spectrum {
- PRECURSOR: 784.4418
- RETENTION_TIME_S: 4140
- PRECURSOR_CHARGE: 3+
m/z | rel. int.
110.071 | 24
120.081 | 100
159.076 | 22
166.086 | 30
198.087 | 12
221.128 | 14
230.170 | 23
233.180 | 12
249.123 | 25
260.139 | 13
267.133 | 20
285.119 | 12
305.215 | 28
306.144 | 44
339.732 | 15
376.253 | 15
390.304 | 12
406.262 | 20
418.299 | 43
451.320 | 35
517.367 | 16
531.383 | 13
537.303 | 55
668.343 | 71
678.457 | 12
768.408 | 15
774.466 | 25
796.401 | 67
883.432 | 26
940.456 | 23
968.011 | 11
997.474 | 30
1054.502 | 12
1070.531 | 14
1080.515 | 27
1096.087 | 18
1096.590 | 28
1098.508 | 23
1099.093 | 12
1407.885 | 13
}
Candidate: [+304.2071]-LLQDLQLGDEEDARK[+304.2071], strong, 90%
Mods: a TMTpro tag on the N-terminus and a TMTpro tag on K15
Calculated mass: 2350.2989 Da
Precursor mass error: +2.0 ppm
Explained intensity: 18%
Cleavages seen: 5 of 14
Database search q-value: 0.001
Precursor neutral mass: 2350.304 Da
Assigned peaks:
intact tag 305.215
y3^2+ 339.732
a1 390.304
b1 418.299
y1 451.320
b2 531.383
y3 678.457
b4 774.466

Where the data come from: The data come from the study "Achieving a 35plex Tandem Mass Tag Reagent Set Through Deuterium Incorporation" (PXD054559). The sample was taken from Homo sapiens. Enzymatic digestion was performed using trypsin. Fragmentation method: HCD.